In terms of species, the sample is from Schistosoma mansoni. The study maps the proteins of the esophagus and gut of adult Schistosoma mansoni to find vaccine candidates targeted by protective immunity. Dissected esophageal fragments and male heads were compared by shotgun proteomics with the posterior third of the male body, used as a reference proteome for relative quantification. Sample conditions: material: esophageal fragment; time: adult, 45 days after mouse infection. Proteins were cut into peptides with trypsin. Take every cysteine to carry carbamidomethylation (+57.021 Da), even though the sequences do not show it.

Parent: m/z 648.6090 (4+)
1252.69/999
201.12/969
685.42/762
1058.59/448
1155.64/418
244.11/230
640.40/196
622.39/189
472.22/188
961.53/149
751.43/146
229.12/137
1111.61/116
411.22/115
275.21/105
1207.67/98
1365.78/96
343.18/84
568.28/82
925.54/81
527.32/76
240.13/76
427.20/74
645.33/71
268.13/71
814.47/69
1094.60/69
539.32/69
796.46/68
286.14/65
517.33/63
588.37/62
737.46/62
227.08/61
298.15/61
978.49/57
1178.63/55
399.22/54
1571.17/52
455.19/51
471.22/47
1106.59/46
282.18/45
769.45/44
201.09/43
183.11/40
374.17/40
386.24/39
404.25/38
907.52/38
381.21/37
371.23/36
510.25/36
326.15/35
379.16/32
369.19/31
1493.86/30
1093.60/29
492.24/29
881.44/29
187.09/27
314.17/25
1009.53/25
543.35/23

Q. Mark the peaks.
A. a2 (201.12), b2 (229.12), internal WG (244.11), internal GVE-H2O (268.13), y2 (275.21), internal PAI (282.18), internal GVE (286.14), internal AIE (314.17), internal WGV (343.18), internal IEK (371.23), internal PFE (374.17), y3-H2O (386.24), y7-NH3++ (399.22), y3 (404.25), internal EPAI (411.22), internal PPFE (471.22), b4 (472.22), y4 (517.33), internal PSTIK (527.32), internal PAIEK (539.32), internal PPPFE (568.28), y5 (588.37), internal PSTIKL (640.40), y6 (685.42), y7-H2O (796.46), y7 (814.47), y8 (961.53), y9 (1058.59), b20++ (1094.60), y10 (1155.64), y11 (1252.69), y12 (1365.78), y13 (1493.86)

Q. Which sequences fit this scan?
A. DIWGVEPSTIKLPPPFEPAIEKK (confident, 98%)

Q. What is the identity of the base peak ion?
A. What appears at m/z 1252.69 is y11, namely the last 11 residues (PPPFEPAIEKK), charge 1+.

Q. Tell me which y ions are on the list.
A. y2, y3, y4, y5, y6, y7, y8, y9, y10, y11, y12 and y13.

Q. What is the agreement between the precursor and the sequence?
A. Error in ppm: +0.9 (calculated m/z 648.6084).